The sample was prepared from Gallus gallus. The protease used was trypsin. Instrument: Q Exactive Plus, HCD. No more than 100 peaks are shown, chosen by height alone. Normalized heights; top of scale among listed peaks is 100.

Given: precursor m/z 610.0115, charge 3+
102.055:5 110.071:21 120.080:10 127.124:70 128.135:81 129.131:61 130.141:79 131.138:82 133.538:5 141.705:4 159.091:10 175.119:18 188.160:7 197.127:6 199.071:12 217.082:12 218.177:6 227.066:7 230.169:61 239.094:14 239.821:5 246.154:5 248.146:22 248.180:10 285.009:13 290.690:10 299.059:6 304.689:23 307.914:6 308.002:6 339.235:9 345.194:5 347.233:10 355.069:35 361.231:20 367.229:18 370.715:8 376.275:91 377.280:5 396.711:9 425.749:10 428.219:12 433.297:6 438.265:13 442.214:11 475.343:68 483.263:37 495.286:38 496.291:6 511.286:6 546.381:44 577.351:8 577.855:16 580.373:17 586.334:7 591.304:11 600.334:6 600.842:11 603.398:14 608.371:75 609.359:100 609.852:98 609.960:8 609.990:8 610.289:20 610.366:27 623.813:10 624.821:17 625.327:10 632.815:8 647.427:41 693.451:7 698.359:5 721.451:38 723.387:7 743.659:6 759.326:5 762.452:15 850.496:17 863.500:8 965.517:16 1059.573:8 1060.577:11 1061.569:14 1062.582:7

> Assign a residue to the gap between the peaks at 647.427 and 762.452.
The interval measures 115.025 and matches aspartate (D), residue mass 115.027.

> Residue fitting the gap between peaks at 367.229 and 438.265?
Measured gap 71.036 versus residue mass 71.037: a match to alanine (A).

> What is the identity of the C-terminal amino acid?
Lysine, symbol K.

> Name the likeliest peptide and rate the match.
(+229.16)-HAGLLEDTDTAVK(+229.16), 99%

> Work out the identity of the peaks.
y1 = 376.275, y2 = 475.343, y3 = 546.381, y4 = 647.427, y5 = 762.452, y6 = 863.500, b1 = 367.229, b2 = 438.265, b3 = 495.286, b3(2+) = 248.146, b4 = 608.371, b4(2+) = 304.689, b5 = 721.451, b5(2+) = 361.231, b6 = 850.496, b6(2+) = 425.749, b7 = 965.517, b7(2+) = 483.263, b9(2+) = 591.304, b10-H2O(2+) = 632.815, a1 = 339.235, a4 = 580.373, internal DT-H2O = 199.071, internal DT = 217.082, imm(E) = 102.055, imm(H) = 110.071, tag ion = 230.169, reporter ion = 127.124, reporter ion = 128.135, reporter ion = 129.131, reporter ion = 130.141, reporter ion = 131.138, y1 M+1 = 377.280, b3 M+1 = 496.291

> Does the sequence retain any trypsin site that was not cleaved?
None were missed.

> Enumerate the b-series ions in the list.
b1, b2, b3, b4, b5, b6, b7 and b9.

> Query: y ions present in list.
y1, y2, y3, y4, y5 and y6.

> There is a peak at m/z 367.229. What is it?
The peak at m/z 367.229 is the ion b1, which here means the first residue (H), charge 1+.